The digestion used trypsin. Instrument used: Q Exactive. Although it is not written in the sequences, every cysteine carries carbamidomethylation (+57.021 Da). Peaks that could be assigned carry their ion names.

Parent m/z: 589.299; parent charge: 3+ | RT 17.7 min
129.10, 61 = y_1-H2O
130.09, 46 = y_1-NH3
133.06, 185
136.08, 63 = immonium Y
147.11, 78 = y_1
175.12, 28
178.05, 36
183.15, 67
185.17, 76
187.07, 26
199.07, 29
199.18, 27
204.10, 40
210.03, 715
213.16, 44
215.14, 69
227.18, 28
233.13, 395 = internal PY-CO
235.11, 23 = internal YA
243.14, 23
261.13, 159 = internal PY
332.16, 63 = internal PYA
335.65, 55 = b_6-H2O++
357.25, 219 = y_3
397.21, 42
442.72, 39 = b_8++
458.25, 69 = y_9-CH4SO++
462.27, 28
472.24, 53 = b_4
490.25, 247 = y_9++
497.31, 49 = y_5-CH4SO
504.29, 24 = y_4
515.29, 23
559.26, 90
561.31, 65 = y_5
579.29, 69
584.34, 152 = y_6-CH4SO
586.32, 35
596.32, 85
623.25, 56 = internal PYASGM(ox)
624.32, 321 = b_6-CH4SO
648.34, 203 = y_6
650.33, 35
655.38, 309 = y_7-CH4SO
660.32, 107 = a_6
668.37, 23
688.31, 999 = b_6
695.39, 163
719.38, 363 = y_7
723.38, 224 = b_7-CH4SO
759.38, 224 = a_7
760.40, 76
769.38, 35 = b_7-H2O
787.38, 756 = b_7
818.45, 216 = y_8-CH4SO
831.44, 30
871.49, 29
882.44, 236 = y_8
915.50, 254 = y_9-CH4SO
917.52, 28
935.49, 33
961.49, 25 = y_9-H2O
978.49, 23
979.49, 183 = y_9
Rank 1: RPM(ox)ASEVPYASGM(ox)PIK - 99%
Modifications: oxidation on M3 and oxidation on M13
Share of listed intensity explained: 74%
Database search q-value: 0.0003
Measured neutral mass: 1764.875 Da
Residues whose order the peaks leave open: R1-A4, S5-E6, P14-I15